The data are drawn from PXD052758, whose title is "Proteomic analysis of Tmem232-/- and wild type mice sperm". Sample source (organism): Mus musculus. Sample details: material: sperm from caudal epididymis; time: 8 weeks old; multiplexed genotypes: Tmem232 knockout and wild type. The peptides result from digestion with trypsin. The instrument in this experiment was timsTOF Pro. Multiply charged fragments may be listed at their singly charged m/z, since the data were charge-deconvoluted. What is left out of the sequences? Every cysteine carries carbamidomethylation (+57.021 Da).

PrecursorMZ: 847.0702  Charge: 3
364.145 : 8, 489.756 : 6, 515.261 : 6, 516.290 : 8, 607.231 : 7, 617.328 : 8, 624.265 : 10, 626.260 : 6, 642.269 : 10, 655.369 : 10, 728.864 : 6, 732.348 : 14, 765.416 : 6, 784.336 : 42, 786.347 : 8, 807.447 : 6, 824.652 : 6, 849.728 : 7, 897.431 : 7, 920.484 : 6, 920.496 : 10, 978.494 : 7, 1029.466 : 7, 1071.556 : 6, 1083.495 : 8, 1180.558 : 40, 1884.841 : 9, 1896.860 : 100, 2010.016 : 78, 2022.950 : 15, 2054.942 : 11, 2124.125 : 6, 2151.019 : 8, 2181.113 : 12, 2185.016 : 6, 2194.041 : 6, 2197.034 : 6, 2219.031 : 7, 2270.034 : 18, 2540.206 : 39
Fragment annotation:
y6 784.336
y7 897.431
y8 1083.495
y9 1180.558
y15 1884.841
y17 2054.942
y19 2270.034
b7 655.369
b8-H2O 765.416
int(LQLC) 515.261
Top candidate: VGLSQGLQLCSSEPWLPECHNK [highly likely]
Formula: C109H171N31O35S2
Precursor mass error: -4.2 ppm
Explained intensity: 27%
Protein: Target of EGR1 protein 1 (Toe1, Q9D2E2)
Specificity: one end was not made by the enzyme